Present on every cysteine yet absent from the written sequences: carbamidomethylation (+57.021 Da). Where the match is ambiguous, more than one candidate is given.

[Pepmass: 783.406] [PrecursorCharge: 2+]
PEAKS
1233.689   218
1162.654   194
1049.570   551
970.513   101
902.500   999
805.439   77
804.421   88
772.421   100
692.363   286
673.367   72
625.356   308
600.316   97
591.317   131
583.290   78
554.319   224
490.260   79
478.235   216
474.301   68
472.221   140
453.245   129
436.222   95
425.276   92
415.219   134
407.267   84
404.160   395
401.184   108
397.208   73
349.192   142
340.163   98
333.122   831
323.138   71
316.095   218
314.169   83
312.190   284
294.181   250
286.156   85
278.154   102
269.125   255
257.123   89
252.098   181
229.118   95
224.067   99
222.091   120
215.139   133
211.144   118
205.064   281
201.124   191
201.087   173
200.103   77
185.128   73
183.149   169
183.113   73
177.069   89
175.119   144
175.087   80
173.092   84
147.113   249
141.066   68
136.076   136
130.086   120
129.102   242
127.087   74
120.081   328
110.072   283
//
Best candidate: M[Oxidation]GQALFPITLEAMK
Conf.: confident
Close rivals: none in contention
Calculated mass: 1564.7993 Da | Bond coverage: 11 of 13 | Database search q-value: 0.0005 | Precursor neutral mass: 1564.797 Da | Cleavage: one end was not made by the enzyme | Order taken from the database: M1-G2, P7-I8
What each peak is:
| m/z | ion |
|---|---|
| 120.08 | immonium F |
| 129.10 | y1-H2O |
| 130.09 | y1-NH3 |
| 141.07 | b2-CH4SO |
| 147.11 | y1 |
| 173.09 | EA-CO internal |
| 177.07 | a2 |
| 183.15 | PI-CO internal |
| 185.13 | AL internal |
| 200.10 | QA internal |
| 201.09 | EA internal |
| 205.06 | b2 |
| 211.14 | PI internal |
| 215.14 | IT internal |
| 257.12 | GQA internal |
| 269.13 | b3-CH4SO |
| 278.15 | y2 |
| 294.18 | PIT-H2O internal |
| 312.19 | PIT internal |
| 314.17 | LEA internal |
| 316.10 | b3-NH3 |
| 333.12 | b3 |
| 340.16 | b4-CH4SO |
| 349.19 | y3 |
| 404.16 | b4 |
| 415.22 | TLEA internal |
| 425.28 | PITL internal |
| 453.25 | b5-CH4SO |
| 478.24 | y4 |
| 554.32 | PITLE internal |
| 591.32 | y5 |
| 600.32 | b6-CH4SO |
| 625.36 | PITLEA internal |
| 692.36 | y6 |
| 902.50 | y8 |
| 1049.57 | y9 |
| 1162.65 | y10 |
| 1233.69 | y11 |

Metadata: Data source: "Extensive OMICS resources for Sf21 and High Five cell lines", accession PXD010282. Species in the dataset: Spodoptera frugiperda and Trichoplusia ni. Proteins were subjected to digestion with trypsin. Note that fragments of known charge are reported as if singly charged.